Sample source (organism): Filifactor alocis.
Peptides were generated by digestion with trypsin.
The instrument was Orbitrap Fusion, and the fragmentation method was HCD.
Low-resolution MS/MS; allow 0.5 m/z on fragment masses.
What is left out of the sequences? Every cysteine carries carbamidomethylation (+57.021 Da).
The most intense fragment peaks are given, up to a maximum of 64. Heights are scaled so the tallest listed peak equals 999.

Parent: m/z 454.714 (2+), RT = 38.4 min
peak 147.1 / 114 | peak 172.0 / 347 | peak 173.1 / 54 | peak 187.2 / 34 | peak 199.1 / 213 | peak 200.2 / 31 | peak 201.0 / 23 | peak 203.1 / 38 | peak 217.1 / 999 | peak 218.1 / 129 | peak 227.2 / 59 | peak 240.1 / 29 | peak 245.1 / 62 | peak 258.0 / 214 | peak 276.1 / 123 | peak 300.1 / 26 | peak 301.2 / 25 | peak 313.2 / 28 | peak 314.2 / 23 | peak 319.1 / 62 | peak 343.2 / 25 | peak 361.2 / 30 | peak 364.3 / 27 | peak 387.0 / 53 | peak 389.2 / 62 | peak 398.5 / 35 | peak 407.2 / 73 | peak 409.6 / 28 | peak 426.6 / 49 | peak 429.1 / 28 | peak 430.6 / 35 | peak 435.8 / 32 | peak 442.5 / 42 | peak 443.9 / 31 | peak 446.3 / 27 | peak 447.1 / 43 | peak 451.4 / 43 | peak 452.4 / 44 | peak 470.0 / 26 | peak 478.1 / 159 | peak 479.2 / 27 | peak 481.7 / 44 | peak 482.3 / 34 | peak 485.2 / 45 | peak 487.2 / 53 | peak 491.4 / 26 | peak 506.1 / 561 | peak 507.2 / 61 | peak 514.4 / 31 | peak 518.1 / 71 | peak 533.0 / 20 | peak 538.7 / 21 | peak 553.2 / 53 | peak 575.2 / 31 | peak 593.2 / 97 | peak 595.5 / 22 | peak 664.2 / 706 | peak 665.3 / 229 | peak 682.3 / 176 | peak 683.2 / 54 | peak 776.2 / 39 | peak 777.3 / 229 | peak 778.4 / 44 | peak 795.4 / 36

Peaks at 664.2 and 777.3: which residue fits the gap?
The difference is 113.1, which corresponds to leucine or isoleucine (L/I), residue mass 113.1.

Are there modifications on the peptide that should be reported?
Nope.

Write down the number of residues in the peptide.
It contains 8 residues.

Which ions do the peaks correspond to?
y1 +K at 147.1; y2 +E at 276.1; y3 +M at 407.2; y4 +A at 478.1; y5 +D at 593.2; y6 +A at 664.2; y7 +I at 777.3; b2 +MI at 245.1; y2-H2O at 258.0; y5-H2O at 575.2; a2 at 217.1; y4 M+1 at 479.2; y6 M+1 at 665.3; y7 M+1 at 778.4

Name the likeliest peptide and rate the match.
MIADAMEK 0.99

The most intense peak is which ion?
The ion at m/z 217.1 is a2, corresponding to the first 2 residues (MI), charge 1+, minus CO.